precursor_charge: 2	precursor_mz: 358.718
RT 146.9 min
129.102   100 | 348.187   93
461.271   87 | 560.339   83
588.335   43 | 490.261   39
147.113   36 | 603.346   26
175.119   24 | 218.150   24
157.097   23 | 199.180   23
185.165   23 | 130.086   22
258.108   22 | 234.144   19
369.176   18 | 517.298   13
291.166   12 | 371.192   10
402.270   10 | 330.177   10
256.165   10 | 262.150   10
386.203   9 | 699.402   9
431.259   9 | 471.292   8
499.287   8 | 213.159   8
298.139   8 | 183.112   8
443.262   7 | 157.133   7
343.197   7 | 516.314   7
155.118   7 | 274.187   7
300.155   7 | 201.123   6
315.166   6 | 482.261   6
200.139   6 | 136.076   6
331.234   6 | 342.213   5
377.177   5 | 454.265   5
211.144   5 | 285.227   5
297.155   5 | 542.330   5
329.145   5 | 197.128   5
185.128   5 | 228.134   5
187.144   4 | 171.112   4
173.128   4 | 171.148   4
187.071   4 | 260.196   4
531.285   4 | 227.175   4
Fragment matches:
  147.113 y1
  218.150 y2
  331.234 y3
  402.270 y4
  517.298 y5
  588.335 y6
  200.139 b2
  315.166 b3
  386.203 b4
  499.287 b5
  129.102 y1-H2O
  130.086 y1-NH3
  201.123 y2-NH3
  183.112 b2-NH3
  297.155 b3-H2O
  298.139 b3-NH3
  369.176 b4-NH3
  482.261 b5-NH3
  471.292 a5
  256.165 int AIA
  258.108 int ADA
  300.155 int DAI
  371.192 int ADAI
ID: KADAIAK
How sure: very high, 99%
Modifications: none
Elemental formula: C31H57N9O10
Monoisotopic mass: 715.4228 Da
Bond coverage: 6 of 6
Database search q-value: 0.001
Observed mass: 715.421 Da

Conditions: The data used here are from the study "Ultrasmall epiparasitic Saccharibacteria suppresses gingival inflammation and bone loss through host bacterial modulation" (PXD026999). Source organism: Schaalia odontolytica. Sample conditions: material: cell wall; medium: brain heart infusion (BHI) broth; time: 24 h growth; extract: mutanolysin-released cell wall proteins. The digestion used trypsin. Run on Orbitrap Fusion.